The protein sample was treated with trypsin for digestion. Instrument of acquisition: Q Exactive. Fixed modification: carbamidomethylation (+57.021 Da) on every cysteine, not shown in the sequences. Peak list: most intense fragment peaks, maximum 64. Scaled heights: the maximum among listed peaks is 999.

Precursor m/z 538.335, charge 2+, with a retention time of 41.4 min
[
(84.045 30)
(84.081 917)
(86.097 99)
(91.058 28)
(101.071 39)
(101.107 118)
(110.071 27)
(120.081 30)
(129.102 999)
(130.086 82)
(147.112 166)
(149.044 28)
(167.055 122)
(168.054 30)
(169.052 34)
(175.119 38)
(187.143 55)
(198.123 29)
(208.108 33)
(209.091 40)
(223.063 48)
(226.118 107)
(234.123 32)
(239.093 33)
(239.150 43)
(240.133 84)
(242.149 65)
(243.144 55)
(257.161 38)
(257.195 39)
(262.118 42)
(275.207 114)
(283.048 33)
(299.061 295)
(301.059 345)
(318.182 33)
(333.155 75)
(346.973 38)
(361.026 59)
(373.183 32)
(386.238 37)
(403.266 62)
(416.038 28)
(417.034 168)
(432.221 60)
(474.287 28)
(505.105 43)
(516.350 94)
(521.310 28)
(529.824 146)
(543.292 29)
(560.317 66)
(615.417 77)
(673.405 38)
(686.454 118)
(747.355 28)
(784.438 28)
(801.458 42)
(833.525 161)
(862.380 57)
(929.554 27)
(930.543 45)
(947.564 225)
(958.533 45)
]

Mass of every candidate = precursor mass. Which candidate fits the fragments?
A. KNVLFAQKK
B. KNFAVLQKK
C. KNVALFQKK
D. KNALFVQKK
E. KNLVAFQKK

Result: B, KNFAVLQKK. Matched ions (b and y): 10 for A, 14 for B, 10 for C, 10 for D and 10 for E.

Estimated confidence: 99%
Peak labels: Q-17 immonium = 84.045, K-17 immonium = 84.081, L/I immonium = 86.097, Q immonium = 101.071, a1 = 101.107, F immonium = 120.081, y1-18 = 129.102, y1-17 = 130.086, y1 = 147.112, b2-17 = 226.118, b2 = 243.144, y2-18 = 257.195, y2 = 275.207, internal-FAV = 318.182, internal-NFA = 333.155, b3-17 = 373.183, y3-17 = 386.238, y3 = 403.266, internal-NFAV = 432.221, y8^2 = 474.287, y4 = 516.350, prec-17^2 = 529.824, b5-17 = 543.292, b5 = 560.317, y5 = 615.417, b6 = 673.405, y6 = 686.454, b7-17 = 784.438, b7 = 801.458, y7 = 833.525, b8 = 929.554, y8-17 = 930.543, y8 = 947.564